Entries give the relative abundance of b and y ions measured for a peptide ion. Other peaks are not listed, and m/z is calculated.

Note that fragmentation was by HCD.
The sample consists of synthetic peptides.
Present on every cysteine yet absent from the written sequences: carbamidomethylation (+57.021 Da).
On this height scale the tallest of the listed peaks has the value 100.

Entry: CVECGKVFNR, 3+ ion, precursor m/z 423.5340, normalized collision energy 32
m/z:175.1190, RelativeIntensity:35, id:y_1
m/z:260.1064, RelativeIntensity:13, id:b_2
m/z:289.1619, RelativeIntensity:23, id:y_2
m/z:332.2005, RelativeIntensity:5, id:y_5^2+
m/z:360.7112, RelativeIntensity:13, id:y_6^2+
m/z:389.1489, RelativeIntensity:7, id:b_3
m/z:436.2303, RelativeIntensity:98, id:y_3
m/z:440.7265, RelativeIntensity:68, id:y_7^2+
m/z:505.2478, RelativeIntensity:39, id:y_8^2+
m/z:535.2987, RelativeIntensity:100, id:y_4
m/z:549.1796, RelativeIntensity:2, id:b_4
m/z:554.7820, RelativeIntensity:23, id:y_9^2+
m/z:606.2010, RelativeIntensity:2, id:b_5
m/z:663.3937, RelativeIntensity:15, id:y_5
m/z:720.4152, RelativeIntensity:53, id:y_6
m/z:880.4458, RelativeIntensity:15, id:y_7
m/z:1009.4884, RelativeIntensity:2, id:y_8

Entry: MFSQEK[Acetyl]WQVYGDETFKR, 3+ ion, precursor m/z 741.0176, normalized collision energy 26
m/z:175.1190, RelativeIntensity:4, id:y_1
m/z:279.1162, RelativeIntensity:15, id:b_2
m/z:366.1482, RelativeIntensity:3, id:b_3
m/z:426.7141, RelativeIntensity:4, id:y_7^2+
m/z:450.2823, RelativeIntensity:1, id:y_3
m/z:490.2207, RelativeIntensity:1, id:b_7^2+
m/z:508.2458, RelativeIntensity:10, id:y_8^2+
m/z:551.3300, RelativeIntensity:3, id:y_4
m/z:554.2501, RelativeIntensity:3, id:b_8^2+
m/z:557.7800, RelativeIntensity:5, id:y_9^2+
m/z:621.8093, RelativeIntensity:3, id:y_10^2+
m/z:680.3726, RelativeIntensity:5, id:y_5
m/z:714.8489, RelativeIntensity:13, id:y_11^2+
m/z:793.3549, RelativeIntensity:4, id:b_6
m/z:795.3995, RelativeIntensity:3, id:y_6
m/z:799.9017, RelativeIntensity:16, id:y_12^2+
m/z:852.4210, RelativeIntensity:21, id:y_7
m/z:864.4230, RelativeIntensity:24, id:y_13^2+
m/z:928.4523, RelativeIntensity:14, id:y_14^2+
m/z:971.9683, RelativeIntensity:100, id:y_15^2+
m/z:979.4342, RelativeIntensity:1, id:b_7
m/z:1015.4843, RelativeIntensity:29, id:y_8
m/z:1045.5026, RelativeIntensity:31, id:y_16^2+
m/z:1107.4928, RelativeIntensity:3, id:b_8
m/z:1114.5527, RelativeIntensity:12, id:y_9
m/z:1206.5612, RelativeIntensity:1, id:b_9
m/z:1242.6113, RelativeIntensity:7, id:y_10
m/z:1428.6907, RelativeIntensity:5, id:y_11

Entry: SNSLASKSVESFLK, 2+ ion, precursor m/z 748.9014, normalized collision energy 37
m/z:147.1128, RelativeIntensity:45, id:y_1
m/z:202.0822, RelativeIntensity:100, id:b_2
m/z:260.1969, RelativeIntensity:37, id:y_2
m/z:289.1143, RelativeIntensity:82, id:b_3
m/z:402.1983, RelativeIntensity:6, id:b_4
m/z:407.2653, RelativeIntensity:13, id:y_3
m/z:469.2713, RelativeIntensity:4, id:y_8^2+
m/z:473.2354, RelativeIntensity:7, id:b_5
m/z:494.2973, RelativeIntensity:33, id:y_4
m/z:512.7873, RelativeIntensity:3, id:y_9^2+
m/z:548.3058, RelativeIntensity:6, id:y_10^2+
m/z:560.2675, RelativeIntensity:3, id:b_6
m/z:604.8479, RelativeIntensity:3, id:y_11^2+
m/z:619.3066, RelativeIntensity:1, id:b_12^2+
m/z:623.3399, RelativeIntensity:23, id:y_5
m/z:648.3639, RelativeIntensity:5, id:y_12^2+
m/z:688.3624, RelativeIntensity:3, id:b_7
m/z:705.3854, RelativeIntensity:2, id:y_13^2+
m/z:722.4083, RelativeIntensity:13, id:y_6
m/z:775.3945, RelativeIntensity:8, id:b_8
m/z:809.4404, RelativeIntensity:42, id:y_7
m/z:874.4629, RelativeIntensity:2, id:b_9
m/z:937.5353, RelativeIntensity:15, id:y_8
m/z:1003.5055, RelativeIntensity:5, id:b_10
m/z:1024.5674, RelativeIntensity:37, id:y_9
m/z:1090.5375, RelativeIntensity:4, id:b_11
m/z:1095.6045, RelativeIntensity:41, id:y_10
m/z:1208.6885, RelativeIntensity:6, id:y_11
m/z:1295.7206, RelativeIntensity:6, id:y_12

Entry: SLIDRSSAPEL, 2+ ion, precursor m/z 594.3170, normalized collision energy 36
m/z:132.1019, RelativeIntensity:15, id:y_1
m/z:201.1234, RelativeIntensity:17, id:b_2
m/z:261.1445, RelativeIntensity:5, id:y_2
m/z:314.2074, RelativeIntensity:1, id:b_3
m/z:358.1973, RelativeIntensity:43, id:y_3
m/z:429.2344, RelativeIntensity:3, id:y_4
m/z:585.3355, RelativeIntensity:8, id:b_5
m/z:672.3675, RelativeIntensity:4, id:b_6
m/z:759.3995, RelativeIntensity:26, id:y_7
m/z:830.4366, RelativeIntensity:100, id:b_8
m/z:874.4265, RelativeIntensity:24, id:y_8
m/z:987.5106, RelativeIntensity:38, id:y_9
m/z:1056.5320, RelativeIntensity:23, id:b_10

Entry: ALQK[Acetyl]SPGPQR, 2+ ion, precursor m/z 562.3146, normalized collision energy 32
m/z:175.1190, RelativeIntensity:27, id:y_1
m/z:185.1284, RelativeIntensity:15, id:b_2
m/z:277.6559, RelativeIntensity:6, id:y_5^2+
m/z:313.1870, RelativeIntensity:12, id:b_3
m/z:321.1719, RelativeIntensity:1, id:y_6^2+
m/z:400.2303, RelativeIntensity:6, id:y_3
m/z:457.2518, RelativeIntensity:10, id:y_4
m/z:470.2540, RelativeIntensity:11, id:y_8^2+
m/z:483.2926, RelativeIntensity:10, id:b_4
m/z:526.7960, RelativeIntensity:3, id:y_9^2+
m/z:554.3045, RelativeIntensity:100, id:y_5
m/z:570.3246, RelativeIntensity:5, id:b_5
m/z:641.3365, RelativeIntensity:75, id:y_6
m/z:811.4421, RelativeIntensity:59, id:y_7
m/z:939.5007, RelativeIntensity:33, id:y_8